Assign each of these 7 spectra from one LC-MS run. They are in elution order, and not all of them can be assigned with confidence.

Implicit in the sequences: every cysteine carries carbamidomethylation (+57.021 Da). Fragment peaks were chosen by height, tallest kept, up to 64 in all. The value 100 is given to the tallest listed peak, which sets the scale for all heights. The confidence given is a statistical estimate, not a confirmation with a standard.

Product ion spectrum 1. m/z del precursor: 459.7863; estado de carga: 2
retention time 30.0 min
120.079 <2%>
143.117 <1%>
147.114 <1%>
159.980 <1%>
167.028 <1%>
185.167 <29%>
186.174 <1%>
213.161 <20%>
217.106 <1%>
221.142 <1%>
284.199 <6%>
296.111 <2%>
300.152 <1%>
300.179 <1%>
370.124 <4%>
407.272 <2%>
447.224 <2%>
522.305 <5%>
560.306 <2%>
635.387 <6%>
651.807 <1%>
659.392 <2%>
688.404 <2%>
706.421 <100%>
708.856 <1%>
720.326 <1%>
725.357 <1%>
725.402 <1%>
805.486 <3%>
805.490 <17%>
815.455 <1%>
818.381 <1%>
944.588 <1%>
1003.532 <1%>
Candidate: LVALDFLK (99%)
Bond coverage: 7 of 7
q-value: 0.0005
Annotated peaks:
120.079 <2%> = Imm-F
143.117 <1%> = ?
147.114 <1%> = y1
159.980 <1%> = ?
167.028 <1%> = ?
185.167 <29%> = a2
186.174 <1%> = ?
213.161 <20%> = b2
217.106 <1%> = ?
221.142 <1%> = ?
284.199 <6%> = b3
296.111 <2%> = ?
300.152 <1%> = ?
300.179 <1%> = ?
370.124 <4%> = ?
407.272 <2%> = y3
447.224 <2%> = ?
522.305 <5%> = y4
560.306 <2%> = ?
635.387 <6%> = y5
651.807 <1%> = ?
659.392 <2%> = b6
688.404 <2%> = y6-H2O
706.421 <100%> = y6
708.856 <1%> = ?
720.326 <1%> = ?
725.357 <1%> = ?
725.402 <1%> = ?
805.486 <3%> = y7
805.490 <17%> = ?
815.455 <1%> = ?
818.381 <1%> = ?
944.588 <1%> = ?
1003.532 <1%> = ?

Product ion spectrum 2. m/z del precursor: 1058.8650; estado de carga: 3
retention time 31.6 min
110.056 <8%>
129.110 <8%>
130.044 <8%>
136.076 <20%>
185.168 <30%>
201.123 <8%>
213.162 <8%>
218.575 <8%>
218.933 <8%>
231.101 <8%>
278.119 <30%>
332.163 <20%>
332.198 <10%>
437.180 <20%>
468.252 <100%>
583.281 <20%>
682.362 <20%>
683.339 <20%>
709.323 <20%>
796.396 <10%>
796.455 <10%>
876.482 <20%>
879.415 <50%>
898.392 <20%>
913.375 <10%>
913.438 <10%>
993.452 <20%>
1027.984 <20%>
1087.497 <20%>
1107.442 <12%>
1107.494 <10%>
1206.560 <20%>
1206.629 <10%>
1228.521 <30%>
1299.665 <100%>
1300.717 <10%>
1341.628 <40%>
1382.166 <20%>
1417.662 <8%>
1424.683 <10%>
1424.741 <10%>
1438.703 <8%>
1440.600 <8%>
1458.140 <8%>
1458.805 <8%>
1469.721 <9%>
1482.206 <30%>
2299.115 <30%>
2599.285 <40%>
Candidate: VLNSYWINQDSTYKYYEVILVDPSHK (90%)
Bond coverage: 8 of 25
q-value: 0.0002
Annotated peaks:
110.056 <8%> = ?
129.110 <8%> = ?
130.044 <8%> = ?
136.076 <20%> = Imm-Y
185.168 <30%> = a2
201.123 <8%> = ?
213.162 <8%> = b2
218.575 <8%> = ?
218.933 <8%> = ?
231.101 <8%> = ?
278.119 <30%> = ?
332.163 <20%> = ?
332.198 <10%> = ?
437.180 <20%> = internal-DPSH
468.252 <100%> = y4
583.281 <20%> = y5
682.362 <20%> = y6
683.339 <20%> = ?
709.323 <20%> = ?
796.396 <10%> = ?
796.455 <10%> = ?
876.482 <20%> = ?
879.415 <50%> = ?
898.392 <20%> = ?
913.375 <10%> = ?
913.438 <10%> = ?
993.452 <20%> = ?
1027.984 <20%> = ?
1087.497 <20%> = ?
1107.442 <12%> = ?
1107.494 <10%> = ?
1206.560 <20%> = ?
1206.629 <10%> = y20^2
1228.521 <30%> = ?
1299.665 <100%> = y21^2
1300.717 <10%> = ?
1341.628 <40%> = ?
1382.166 <20%> = ?
1417.662 <8%> = ?
1424.683 <10%> = y23^2
1424.741 <10%> = ?
1438.703 <8%> = ?
1440.600 <8%> = ?
1458.140 <8%> = ?
1458.805 <8%> = ?
1469.721 <9%> = ?
1482.206 <30%> = ?
2299.115 <30%> = y19
2599.285 <40%> = ?

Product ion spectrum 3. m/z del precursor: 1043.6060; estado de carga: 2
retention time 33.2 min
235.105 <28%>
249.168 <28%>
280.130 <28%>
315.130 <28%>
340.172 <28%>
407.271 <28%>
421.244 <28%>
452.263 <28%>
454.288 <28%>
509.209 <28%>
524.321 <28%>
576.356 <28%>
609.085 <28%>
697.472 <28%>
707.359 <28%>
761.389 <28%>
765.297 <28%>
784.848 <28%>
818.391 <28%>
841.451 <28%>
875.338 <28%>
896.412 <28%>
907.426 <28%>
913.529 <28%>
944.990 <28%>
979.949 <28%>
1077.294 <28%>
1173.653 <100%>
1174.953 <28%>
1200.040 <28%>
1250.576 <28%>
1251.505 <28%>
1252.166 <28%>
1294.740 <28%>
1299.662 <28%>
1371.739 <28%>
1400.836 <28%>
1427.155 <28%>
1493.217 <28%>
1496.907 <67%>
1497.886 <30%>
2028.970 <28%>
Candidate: ILAYEPLIPPALLQHEIR (60%); else something else (40%)
Annotated peaks:
235.105 <28%> = ?
249.168 <28%> = ?
280.130 <28%> = ?
315.130 <28%> = ?
340.172 <28%> = ?
407.271 <28%> = ?
421.244 <28%> = ?
452.263 <28%> = ?
454.288 <28%> = ?
509.209 <28%> = ?
524.321 <28%> = ?
576.356 <28%> = ?
609.085 <28%> = ?
697.472 <28%> = ?
707.359 <28%> = ?
761.389 <28%> = ?
765.297 <28%> = ?
784.848 <28%> = ?
818.391 <28%> = ?
841.451 <28%> = ?
875.338 <28%> = ?
896.412 <28%> = ?
907.426 <28%> = ?
913.529 <28%> = b8
944.990 <28%> = ?
979.949 <28%> = ?
1077.294 <28%> = ?
1173.653 <100%> = y10
1174.953 <28%> = ?
1200.040 <28%> = ?
1250.576 <28%> = ?
1251.505 <28%> = ?
1252.166 <28%> = ?
1294.740 <28%> = ?
1299.662 <28%> = ?
1371.739 <28%> = ?
1400.836 <28%> = ?
1427.155 <28%> = ?
1493.217 <28%> = ?
1496.907 <67%> = y13
1497.886 <30%> = ?
2028.970 <28%> = ?

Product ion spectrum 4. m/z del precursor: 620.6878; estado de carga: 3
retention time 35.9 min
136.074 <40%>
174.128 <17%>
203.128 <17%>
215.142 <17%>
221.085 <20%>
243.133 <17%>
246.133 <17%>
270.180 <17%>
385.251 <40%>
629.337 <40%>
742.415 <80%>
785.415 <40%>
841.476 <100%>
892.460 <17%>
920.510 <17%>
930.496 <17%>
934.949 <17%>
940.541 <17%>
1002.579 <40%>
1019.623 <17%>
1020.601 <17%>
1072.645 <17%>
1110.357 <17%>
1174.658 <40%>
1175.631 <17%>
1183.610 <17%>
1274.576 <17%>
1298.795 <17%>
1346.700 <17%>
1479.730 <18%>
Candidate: TAVLSTIYAVVLEQPQK (90%)
Bond coverage: 6 of 16
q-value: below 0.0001
Annotated peaks:
136.074 <40%> = Imm-Y
174.128 <17%> = ?
203.128 <17%> = ?
215.142 <17%> = internal-TI
221.085 <20%> = ?
243.133 <17%> = ?
246.133 <17%> = ?
270.180 <17%> = ?
385.251 <40%> = b4
629.337 <40%> = y5
742.415 <80%> = y6
785.415 <40%> = ?
841.476 <100%> = y7
892.460 <17%> = ?
920.510 <17%> = b9
930.496 <17%> = ?
934.949 <17%> = ?
940.541 <17%> = y8
1002.579 <40%> = ?
1019.623 <17%> = ?
1020.601 <17%> = ?
1072.645 <17%> = ?
1110.357 <17%> = ?
1174.658 <40%> = y10
1175.631 <17%> = ?
1183.610 <17%> = ?
1274.576 <17%> = ?
1298.795 <17%> = ?
1346.700 <17%> = ?
1479.730 <18%> = ?

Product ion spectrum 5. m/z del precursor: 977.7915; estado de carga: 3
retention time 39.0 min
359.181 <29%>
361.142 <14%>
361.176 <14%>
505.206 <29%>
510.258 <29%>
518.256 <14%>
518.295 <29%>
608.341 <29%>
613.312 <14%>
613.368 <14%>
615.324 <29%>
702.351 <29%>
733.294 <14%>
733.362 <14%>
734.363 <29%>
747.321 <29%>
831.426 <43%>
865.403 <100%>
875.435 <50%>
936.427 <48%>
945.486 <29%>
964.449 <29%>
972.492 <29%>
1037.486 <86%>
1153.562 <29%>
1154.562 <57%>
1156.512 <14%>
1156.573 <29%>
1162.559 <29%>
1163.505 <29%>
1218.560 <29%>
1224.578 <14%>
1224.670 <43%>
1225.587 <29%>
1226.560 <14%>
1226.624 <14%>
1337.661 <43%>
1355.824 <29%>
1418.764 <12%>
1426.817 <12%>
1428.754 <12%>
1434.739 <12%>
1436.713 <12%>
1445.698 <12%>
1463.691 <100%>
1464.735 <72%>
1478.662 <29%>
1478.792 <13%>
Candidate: SCTGVSGLLFTDETPETVTAYFSAYSK (60%); else something else (40%)
Annotated peaks:
359.181 <29%> = ?
361.142 <14%> = ?
361.176 <14%> = ?
505.206 <29%> = b5
510.258 <29%> = ?
518.256 <14%> = ?
518.295 <29%> = ?
608.341 <29%> = ?
613.312 <14%> = ?
613.368 <14%> = ?
615.324 <29%> = ?
702.351 <29%> = y6
733.294 <14%> = ?
733.362 <14%> = ?
734.363 <29%> = ?
747.321 <29%> = ?
831.426 <43%> = ?
865.403 <100%> = y7
875.435 <50%> = b9
936.427 <48%> = y8
945.486 <29%> = ?
964.449 <29%> = ?
972.492 <29%> = ?
1037.486 <86%> = y9
1153.562 <29%> = ?
1154.562 <57%> = ?
1156.512 <14%> = ?
1156.573 <29%> = ?
1162.559 <29%> = ?
1163.505 <29%> = ?
1218.560 <29%> = ?
1224.578 <14%> = ?
1224.670 <43%> = ?
1225.587 <29%> = ?
1226.560 <14%> = ?
1226.624 <14%> = ?
1337.661 <43%> = ?
1355.824 <29%> = ?
1418.764 <12%> = ?
1426.817 <12%> = ?
1428.754 <12%> = ?
1434.739 <12%> = ?
1436.713 <12%> = ?
1445.698 <12%> = y13-H2O
1463.691 <100%> = y13
1464.735 <72%> = ?
1478.662 <29%> = ?
1478.792 <13%> = ?

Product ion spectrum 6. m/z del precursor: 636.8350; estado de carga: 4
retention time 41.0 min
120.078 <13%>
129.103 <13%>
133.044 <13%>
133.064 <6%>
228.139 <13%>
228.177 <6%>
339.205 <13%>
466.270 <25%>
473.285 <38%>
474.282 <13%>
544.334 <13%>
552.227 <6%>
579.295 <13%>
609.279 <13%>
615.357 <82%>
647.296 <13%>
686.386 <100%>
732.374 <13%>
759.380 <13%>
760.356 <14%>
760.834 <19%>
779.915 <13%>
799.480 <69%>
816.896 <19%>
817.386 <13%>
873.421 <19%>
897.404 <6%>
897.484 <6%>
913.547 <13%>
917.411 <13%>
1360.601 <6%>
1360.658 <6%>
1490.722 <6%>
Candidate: VQKLDAEDSPFECLLLAAAGLQR (90%)
Bond coverage: 6 of 22
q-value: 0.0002
Annotated peaks:
120.078 <13%> = Imm-F
129.103 <13%> = ?
133.044 <13%> = Imm-C(cam)
133.064 <6%> = ?
228.139 <13%> = ?
228.177 <6%> = ?
339.205 <13%> = b3-NH3
466.270 <25%> = ?
473.285 <38%> = y4
474.282 <13%> = ?
544.334 <13%> = ?
552.227 <6%> = ?
579.295 <13%> = ?
609.279 <13%> = ?
615.357 <82%> = y6
647.296 <13%> = ?
686.386 <100%> = y7
732.374 <13%> = ?
759.380 <13%> = ?
760.356 <14%> = ?
760.834 <19%> = ?
779.915 <13%> = y14^2
799.480 <69%> = y8
816.896 <19%> = b14^2
817.386 <13%> = ?
873.421 <19%> = b15^2
897.404 <6%> = ?
897.484 <6%> = ?
913.547 <13%> = ?
917.411 <13%> = ?
1360.601 <6%> = ?
1360.658 <6%> = ?
1490.722 <6%> = ?

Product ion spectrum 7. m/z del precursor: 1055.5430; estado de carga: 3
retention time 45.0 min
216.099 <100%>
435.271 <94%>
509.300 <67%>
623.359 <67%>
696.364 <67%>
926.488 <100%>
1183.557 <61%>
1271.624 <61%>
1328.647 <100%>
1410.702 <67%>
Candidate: ANPIINPDFKLETMGIGGLEQEFSQIFR (60%); else something else (40%)
Annotated peaks:
216.099 <100%> = internal-SQ
435.271 <94%> = y3
509.300 <67%> = b5
623.359 <67%> = b6
696.364 <67%> = ?
926.488 <100%> = y7
1183.557 <61%> = y9
1271.624 <61%> = y22^2
1328.647 <100%> = y23^2
1410.702 <67%> = y12

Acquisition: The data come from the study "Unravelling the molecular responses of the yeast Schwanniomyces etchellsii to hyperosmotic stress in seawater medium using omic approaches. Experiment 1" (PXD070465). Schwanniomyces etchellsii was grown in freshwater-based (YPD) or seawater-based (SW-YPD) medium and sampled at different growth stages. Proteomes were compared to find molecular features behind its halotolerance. The sample: organism: Schwanniomyces etchellsii; strain: CECT 11406; material: yeast cells. Proteins were cut into peptides with trypsin. Data acquired on TripleTOF 6600+.